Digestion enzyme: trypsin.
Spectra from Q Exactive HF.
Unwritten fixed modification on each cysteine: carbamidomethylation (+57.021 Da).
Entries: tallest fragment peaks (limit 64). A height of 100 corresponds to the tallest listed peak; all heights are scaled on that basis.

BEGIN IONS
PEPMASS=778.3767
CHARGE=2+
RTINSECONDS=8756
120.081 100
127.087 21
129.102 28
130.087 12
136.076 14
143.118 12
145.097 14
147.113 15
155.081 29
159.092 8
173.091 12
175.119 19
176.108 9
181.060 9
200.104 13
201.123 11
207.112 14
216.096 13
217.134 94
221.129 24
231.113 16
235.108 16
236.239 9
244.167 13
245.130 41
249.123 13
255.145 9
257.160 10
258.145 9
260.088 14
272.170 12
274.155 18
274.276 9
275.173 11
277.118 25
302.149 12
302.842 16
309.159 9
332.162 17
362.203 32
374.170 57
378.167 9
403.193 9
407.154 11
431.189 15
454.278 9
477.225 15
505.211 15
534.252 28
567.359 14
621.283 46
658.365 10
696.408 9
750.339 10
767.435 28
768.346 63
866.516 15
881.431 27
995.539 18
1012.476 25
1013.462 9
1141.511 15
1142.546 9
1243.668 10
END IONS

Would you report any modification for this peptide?
Nope.

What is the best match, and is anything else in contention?
LGPFEMIFSGDSQK 99%

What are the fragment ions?
- y1, 147.11
- y2, 275.17
- y3, 362.20
- y4, 477.23
- y5, 534.25
- y6, 621.28
- y7, 768.35
- y8, 881.43
- y9, 1012.48
- y10, 1141.51
- y1-H2O, 129.10
- y1-NH3, 130.09
- y2-H2O, 257.16
- y2-NH3, 258.15
- y7-H2O, 750.34
- a2, 143.12
- internal SGD, 260.09
- internal GPF, 302.15
- internal PFE, 374.17
- internal FSGD, 407.15
- internal GPFE, 431.19
- internal PFEM, 505.21
- F immonium, 120.08

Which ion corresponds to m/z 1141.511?
That peak, m/z 1141.511, is y10: the last 10 residues (EMIFSGDSQK), charge 1+.

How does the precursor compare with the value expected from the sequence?
The theoretical m/z is 778.3767, which gives an error of 0.0 ppm.